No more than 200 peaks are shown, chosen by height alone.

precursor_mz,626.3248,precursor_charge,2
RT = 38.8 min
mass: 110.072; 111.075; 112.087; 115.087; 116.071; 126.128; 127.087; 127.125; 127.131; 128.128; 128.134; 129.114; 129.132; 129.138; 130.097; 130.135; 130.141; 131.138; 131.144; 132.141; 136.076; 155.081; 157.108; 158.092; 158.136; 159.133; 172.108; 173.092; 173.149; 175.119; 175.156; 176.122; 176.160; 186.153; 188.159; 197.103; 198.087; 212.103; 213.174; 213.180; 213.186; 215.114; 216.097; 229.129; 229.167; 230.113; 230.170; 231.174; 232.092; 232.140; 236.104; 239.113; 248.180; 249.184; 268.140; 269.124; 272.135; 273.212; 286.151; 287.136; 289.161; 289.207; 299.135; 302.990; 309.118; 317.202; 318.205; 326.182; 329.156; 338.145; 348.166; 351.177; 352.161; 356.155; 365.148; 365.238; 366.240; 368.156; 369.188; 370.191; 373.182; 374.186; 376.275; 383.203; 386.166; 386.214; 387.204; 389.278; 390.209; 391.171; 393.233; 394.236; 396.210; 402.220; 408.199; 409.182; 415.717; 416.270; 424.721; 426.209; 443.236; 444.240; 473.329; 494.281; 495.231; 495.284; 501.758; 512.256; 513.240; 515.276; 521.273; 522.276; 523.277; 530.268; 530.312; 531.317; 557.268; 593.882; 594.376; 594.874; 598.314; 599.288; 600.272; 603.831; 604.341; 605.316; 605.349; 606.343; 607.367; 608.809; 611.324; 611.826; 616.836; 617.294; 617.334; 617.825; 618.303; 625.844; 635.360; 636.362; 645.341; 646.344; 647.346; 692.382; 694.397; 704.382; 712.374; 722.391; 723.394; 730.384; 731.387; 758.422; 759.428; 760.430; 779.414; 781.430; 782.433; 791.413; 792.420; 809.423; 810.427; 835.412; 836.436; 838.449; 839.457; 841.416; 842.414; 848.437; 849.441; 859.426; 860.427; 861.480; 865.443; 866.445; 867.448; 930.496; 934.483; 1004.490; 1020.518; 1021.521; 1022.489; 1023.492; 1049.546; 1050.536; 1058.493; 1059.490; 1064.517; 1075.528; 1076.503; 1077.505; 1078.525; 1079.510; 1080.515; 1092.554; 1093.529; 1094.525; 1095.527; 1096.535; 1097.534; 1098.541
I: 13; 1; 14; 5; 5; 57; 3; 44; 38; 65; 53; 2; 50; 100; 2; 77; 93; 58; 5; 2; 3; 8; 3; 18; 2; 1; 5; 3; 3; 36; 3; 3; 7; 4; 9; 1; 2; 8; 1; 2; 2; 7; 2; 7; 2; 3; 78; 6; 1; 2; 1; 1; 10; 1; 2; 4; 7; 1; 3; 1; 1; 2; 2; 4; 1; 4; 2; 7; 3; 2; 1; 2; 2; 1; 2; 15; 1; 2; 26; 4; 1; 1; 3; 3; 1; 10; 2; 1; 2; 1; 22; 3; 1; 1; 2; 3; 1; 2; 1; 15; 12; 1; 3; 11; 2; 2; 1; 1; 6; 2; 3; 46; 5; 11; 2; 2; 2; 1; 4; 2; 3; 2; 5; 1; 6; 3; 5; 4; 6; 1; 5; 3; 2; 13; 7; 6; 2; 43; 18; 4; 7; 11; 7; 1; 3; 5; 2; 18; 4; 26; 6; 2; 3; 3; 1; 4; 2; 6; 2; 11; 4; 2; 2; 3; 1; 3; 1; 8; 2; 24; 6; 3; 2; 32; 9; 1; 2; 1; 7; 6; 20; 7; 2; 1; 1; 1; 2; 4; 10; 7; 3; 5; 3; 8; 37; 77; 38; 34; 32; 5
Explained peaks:
175.119,y1 +R
232.140,y2 +G
289.161,y3 +G
386.214,y4 +P
443.236,y5 +G
530.268,y6 +S
617.294,y7 +S
730.384,y8 +I
859.426,y9 +E
393.233,b1 +(tmt)-Y
522.276,b2 +E
635.360,b3 +I
722.391,b4 +S
809.423,b5 +S
866.445,b6 +G
1020.518,b8 +PG
157.108,y1-H2O
158.092,y1-NH3
215.114,y2-NH3
272.135,y3-NH3
369.188,y4-NH3
426.209,y5-NH3
512.256,y6-H2O
513.240,y6-NH3
599.288,y7-H2O
600.272,y7-NH3
712.374,y8-H2O
841.416,y9-H2O
704.382,b4-H2O
791.413,b5-H2O
848.437,b6-H2O
365.238,a1
494.281,a2
607.367,a3
694.397,a4
781.430,a5
838.449,a6
127.087,internal GP-CO
155.081,internal GP
212.103,internal GPG
232.092,internal SSG
269.124,internal GPGG
299.135,internal SGPG
112.087,imm. R-NH3
129.114,imm. R
136.076,imm. Y
230.170,tag ion
126.128,tag reporter
127.125,tag reporter
127.131,tag reporter
128.128,tag reporter
128.134,tag reporter
129.132,tag reporter
129.138,tag reporter
130.135,tag reporter
130.141,tag reporter
131.138,tag reporter
131.144,tag reporter
132.141,tag reporter 13C
176.122,y1 13C
231.174,tag ion 13C
366.240,a1 13C
370.191,y4-NH3 13C
394.236,b1 13C
444.240,y5 13C
495.284,a2 13C
523.277,b2 13C
636.362,b3 13C
723.394,b4 13C
731.387,y8 13C
782.433,a5 13C
792.420,b5-H2O 13C
810.427,b5 13C
839.457,a6 13C
842.414,y9-H2O 13C
849.441,b6-H2O 13C
860.427,y9 13C
867.448,b6 13C
1021.521,b8 13C
Leading candidate: (tmt)-YEISSGPGGR
Chance of being right: 99%
Lower-ranked matches: n/a
Modifications: a TMT 6/10/11-plex tag on the N-terminus
Mass error: -8.6 ppm
Probably mixed in: (tmt)-SVNDLTSQR, 2+, precursor 624.84. Ions: y3 390.209, b2 416.270, b3 530.312, y5 604.341, b4 645.341, b5 758.422

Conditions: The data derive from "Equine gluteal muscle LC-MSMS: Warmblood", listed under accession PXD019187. The sample originates from Equus caballus. Recorded for this sample: strain: Warmblood; material: gluteus medius muscle; mixed groups: myofibrillar myopathy and control horses in one TMT10 set; extract: RIPA buffer protein extract, tryptic peptides. Digestion protease: trypsin. Instrument of acquisition: Q Exactive HF.